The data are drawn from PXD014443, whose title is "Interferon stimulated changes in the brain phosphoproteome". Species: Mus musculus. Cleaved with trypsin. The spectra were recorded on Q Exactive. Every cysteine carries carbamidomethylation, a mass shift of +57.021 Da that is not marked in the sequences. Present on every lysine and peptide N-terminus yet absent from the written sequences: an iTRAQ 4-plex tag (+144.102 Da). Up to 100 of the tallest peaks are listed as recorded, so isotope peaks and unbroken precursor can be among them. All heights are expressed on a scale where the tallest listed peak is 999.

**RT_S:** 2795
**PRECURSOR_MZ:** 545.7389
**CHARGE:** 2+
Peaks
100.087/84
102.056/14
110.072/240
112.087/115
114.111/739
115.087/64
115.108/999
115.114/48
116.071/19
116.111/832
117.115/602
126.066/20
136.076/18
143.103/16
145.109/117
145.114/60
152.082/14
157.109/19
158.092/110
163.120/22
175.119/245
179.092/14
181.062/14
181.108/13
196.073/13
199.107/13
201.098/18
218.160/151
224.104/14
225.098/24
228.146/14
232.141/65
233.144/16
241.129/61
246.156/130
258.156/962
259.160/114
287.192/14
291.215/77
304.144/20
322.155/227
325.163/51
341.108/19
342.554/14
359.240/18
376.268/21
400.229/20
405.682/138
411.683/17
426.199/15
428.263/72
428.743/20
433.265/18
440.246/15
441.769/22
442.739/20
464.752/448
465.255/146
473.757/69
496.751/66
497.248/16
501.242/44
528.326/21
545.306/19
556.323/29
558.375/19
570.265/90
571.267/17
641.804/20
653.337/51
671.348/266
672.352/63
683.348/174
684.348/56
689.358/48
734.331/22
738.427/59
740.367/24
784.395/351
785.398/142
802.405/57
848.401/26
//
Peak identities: 175.119: y1 +R, 322.155: y2 +M[Oxidation], 246.156: b1 +T, 359.240: b2 +L, 157.109: y1-H2O, 158.092: y1-NH3, 258.156: y2-CH4SO, 304.144: y2-H2O, 501.242: y4-CH4SO, 428.263: b3-H3PO4, 556.323: b4-H3PO4, 671.348: b5-H3PO4, 218.160: a1, 496.751: p-H3PO4^2, 112.087: imm(R-NH3), 145.109: cleaved tag, 114.111: reporter, 115.108: reporter, 115.114: reporter, 116.111: reporter, 117.115: reporter, 259.160: y2-CH4SO iso1, 497.248: p-H3PO4^2 iso1, 672.352: b5-H3PO4 iso1
Proposed peptide: TLS[Phospho]QDM[Oxidation]R
Certainty: 0.99
Modified residues: phosphorylation on S3 and oxidation on M6
Elemental formula: C37[13C]3H72N12[15N]O18PS
Error: -1.4 ppm
Matched intensity: 65%
Bond coverage: 4 of 6
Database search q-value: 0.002
Protein match: Multivesicular body subunit 12A (Mvb12a, Q78HU3)
Protein's organism: Mus musculus
Stretches of unproven order: S3-D5